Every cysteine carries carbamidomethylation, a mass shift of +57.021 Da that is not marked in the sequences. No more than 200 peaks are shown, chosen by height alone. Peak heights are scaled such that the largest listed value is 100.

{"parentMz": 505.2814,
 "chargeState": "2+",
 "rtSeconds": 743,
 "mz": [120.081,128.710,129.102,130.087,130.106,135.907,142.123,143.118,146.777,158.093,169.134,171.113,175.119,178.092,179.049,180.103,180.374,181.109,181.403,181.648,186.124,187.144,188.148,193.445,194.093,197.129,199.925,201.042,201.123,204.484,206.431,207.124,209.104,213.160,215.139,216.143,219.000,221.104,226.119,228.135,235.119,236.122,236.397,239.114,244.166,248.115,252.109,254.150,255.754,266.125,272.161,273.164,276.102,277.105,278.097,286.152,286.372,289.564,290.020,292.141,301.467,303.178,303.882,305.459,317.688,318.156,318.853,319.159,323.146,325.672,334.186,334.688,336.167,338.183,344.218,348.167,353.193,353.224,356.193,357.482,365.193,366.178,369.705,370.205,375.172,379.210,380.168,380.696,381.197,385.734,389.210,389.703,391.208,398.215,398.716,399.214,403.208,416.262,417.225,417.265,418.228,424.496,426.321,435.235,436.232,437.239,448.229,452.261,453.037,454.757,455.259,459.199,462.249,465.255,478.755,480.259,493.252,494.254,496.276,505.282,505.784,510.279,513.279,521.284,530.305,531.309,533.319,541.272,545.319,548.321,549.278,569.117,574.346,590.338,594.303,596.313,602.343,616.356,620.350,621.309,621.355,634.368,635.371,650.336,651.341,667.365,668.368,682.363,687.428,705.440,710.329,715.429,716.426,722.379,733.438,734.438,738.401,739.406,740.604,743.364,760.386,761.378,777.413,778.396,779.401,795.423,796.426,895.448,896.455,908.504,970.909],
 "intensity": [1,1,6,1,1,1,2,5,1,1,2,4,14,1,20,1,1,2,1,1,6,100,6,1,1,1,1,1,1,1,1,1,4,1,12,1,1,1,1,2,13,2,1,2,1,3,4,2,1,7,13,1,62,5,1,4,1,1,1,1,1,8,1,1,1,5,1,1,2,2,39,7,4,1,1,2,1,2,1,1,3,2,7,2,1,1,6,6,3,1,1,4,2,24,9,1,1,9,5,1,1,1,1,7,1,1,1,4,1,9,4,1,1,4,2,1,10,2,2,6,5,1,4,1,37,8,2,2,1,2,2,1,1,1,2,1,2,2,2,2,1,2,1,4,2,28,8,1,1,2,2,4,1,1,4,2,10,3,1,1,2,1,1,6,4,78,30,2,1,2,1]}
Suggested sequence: TLGAHNIQR (confidence 0.99)
Modifications: none
Elemental formula: C42H72N16O13
Monoisotopic mass: 1008.5465 Da
Mass error: +1.8 ppm
Share of listed intensity explained: 69%
Protein's organism: Homo sapiens
Measured neutral mass: 1008.548 Da
Peak assignments:
143.118	internal LG-CO
158.093	y1-NH3
171.113	internal LG
175.119	y1
181.109	internal AH-CO
187.144	a2
188.148	a2 iso1
197.129	b2-H2O
209.104	internal AH
215.139	b2
216.143	b2 iso1
228.135	internal NI
244.166	a3
252.109	internal HN
254.150	b3-H2O
266.125	internal GAH
272.161	b3
273.164	b3 iso1
286.152	y2-NH3
303.178	y2
323.146	internal AHN
325.672	y5-NH3++
334.186	y5++
334.688	y5++ iso1
356.193	internal NIQ
365.193	internal HNI
369.705	y6++
370.205	y6++ iso1
379.210	internal LGAH
380.168	internal GAHN
389.703	y7-NH3++
398.215	y7++
398.716	y7++ iso1
399.214	y7++ iso2
416.262	y3
417.265	y3 iso1
436.232	internal AHNI
452.261	a5
454.757	y8++
455.259	y8++ iso1
462.249	b5-H2O
480.259	b5
493.252	internal HNIQ
494.254	internal HNIQ iso1
496.276	precursor-H2O++
505.282	precursor++
505.784	precursor++ iso1
513.279	y4-NH3
530.305	y4
531.309	y4 iso1
594.303	b6
650.336	y5-NH3
651.341	y5-NH3 iso1
667.365	y5
668.368	y5 iso1
738.401	y6
739.406	y6 iso1
778.396	y7-NH3
779.401	y7-NH3 iso1
795.423	y7
796.426	y7 iso1
908.504	y8

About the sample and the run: The sample was sourced from Homo sapiens. The sample: clinical group: histologically normal; time: adult; material: monocytes; extract: basic reversed-phase peptide fractionation; method: basic reversed-phase fractionation, LTQ Orbitrap Elite; fraction: 21. Precursor fragmentation: HCD.